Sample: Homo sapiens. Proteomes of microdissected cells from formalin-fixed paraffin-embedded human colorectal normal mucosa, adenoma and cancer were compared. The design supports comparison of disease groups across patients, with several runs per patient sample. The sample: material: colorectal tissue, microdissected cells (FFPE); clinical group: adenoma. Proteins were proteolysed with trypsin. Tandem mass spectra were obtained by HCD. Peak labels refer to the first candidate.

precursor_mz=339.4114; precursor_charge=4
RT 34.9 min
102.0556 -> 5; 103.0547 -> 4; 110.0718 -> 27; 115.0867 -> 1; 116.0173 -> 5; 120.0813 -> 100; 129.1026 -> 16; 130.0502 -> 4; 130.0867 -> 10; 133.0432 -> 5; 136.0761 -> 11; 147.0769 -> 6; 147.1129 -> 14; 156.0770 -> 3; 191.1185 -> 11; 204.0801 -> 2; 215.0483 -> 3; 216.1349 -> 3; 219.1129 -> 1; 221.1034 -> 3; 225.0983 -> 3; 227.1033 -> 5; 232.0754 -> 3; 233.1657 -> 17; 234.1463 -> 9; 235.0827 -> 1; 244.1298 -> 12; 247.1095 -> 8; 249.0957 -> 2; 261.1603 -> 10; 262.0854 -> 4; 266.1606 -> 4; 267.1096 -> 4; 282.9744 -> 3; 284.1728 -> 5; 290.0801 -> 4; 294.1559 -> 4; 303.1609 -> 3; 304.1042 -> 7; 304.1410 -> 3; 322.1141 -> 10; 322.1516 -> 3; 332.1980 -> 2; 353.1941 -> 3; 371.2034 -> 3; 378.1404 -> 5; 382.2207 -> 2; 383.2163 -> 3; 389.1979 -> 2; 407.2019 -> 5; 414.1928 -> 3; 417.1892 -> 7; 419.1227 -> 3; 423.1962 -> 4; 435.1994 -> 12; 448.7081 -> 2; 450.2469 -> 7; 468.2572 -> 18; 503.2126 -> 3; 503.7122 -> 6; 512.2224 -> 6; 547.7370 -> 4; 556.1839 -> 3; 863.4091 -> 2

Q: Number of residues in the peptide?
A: A total of 11 residues.

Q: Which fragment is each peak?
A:
y1	147.11
y2	284.17
y3	371.20
y4	468.26
y5^2	303.16
y7	863.41
y8^2	512.22
y9^2	547.74
b2	261.16
b3	332.20
y1-18	129.10
y1-17	130.09
y2-18	266.16
y3-18	353.19
y4-18	450.25
y5-18^2	294.16
y7-18^2	423.20
y8-18^2	503.21
y8-17^2	503.71
a2	233.17
internal-FA-28	191.12
internal-AC[Carbamidomethyl]-28	204.08
internal-FA	219.11
internal-SH	225.10
internal-AC[Carbamidomethyl]	232.08
internal-C[Carbamidomethyl]E-28	262.09
internal-EH	267.11
internal-C[Carbamidomethyl]E	290.08
internal-HPS-18	304.14
internal-HPS	322.15
internal-C[Carbamidomethyl]EE	419.12
internal-C[Carbamidomethyl]EEH	556.18
E immonium	102.06
H immonium	110.07
F immonium	120.08
C(cam) immonium	133.04

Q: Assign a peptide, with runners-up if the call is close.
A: LFAC[Carbamidomethyl]EEHPSHK
Posterior probability: 0.99

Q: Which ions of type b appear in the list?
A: b2 and b3.

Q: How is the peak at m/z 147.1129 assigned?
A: m/z 147.1129 = y1; the last residue (K), charge 1+.